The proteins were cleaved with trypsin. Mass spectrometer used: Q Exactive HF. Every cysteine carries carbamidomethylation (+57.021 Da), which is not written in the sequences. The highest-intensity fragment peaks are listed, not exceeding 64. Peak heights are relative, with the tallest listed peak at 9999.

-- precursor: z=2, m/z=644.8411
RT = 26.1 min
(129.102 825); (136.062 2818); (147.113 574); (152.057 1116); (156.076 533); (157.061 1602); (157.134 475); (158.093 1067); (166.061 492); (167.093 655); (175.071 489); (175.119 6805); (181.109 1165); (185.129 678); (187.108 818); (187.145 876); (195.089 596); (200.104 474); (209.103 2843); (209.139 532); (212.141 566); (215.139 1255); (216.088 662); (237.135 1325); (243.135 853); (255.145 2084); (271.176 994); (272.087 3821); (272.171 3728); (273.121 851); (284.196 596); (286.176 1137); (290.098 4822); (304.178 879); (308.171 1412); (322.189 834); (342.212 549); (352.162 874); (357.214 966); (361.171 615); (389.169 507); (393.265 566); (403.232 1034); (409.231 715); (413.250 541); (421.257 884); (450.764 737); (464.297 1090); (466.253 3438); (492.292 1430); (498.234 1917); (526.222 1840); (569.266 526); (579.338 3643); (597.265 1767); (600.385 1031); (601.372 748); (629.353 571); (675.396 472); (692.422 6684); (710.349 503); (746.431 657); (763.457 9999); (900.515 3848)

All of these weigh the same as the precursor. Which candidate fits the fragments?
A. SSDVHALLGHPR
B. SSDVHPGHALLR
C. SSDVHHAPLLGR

Final answer: A, SSDVHALLGHPR. b and y ions that find a matching peak: 15 for A, 8 for B and 8 for C.

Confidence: 0.99
Ion assignments:
157.061	b2-H2O
157.134	internal AL-CO
158.093	y1-NH3
167.093	internal GH-CO
175.071	b2
175.119	y1
181.109	internal HA-CO
185.129	internal AL
195.089	internal GH
209.103	internal HA
209.139	internal VH-CO
237.135	internal VH
255.145	y2-NH3
272.087	b3-H2O
272.171	y2
284.196	internal LLG
290.098	b3
308.171	internal VHA
322.189	internal HAL
352.162	internal DVH
361.171	a4
389.169	b4
409.231	y3
421.257	internal VHAL
450.764	y8^2
466.253	y4
498.234	a5
526.222	b5
569.266	a6
579.338	y5
597.265	b6
675.396	y6-NH3
692.422	y6
710.349	b7
746.431	y7-NH3
763.457	y7
900.515	y8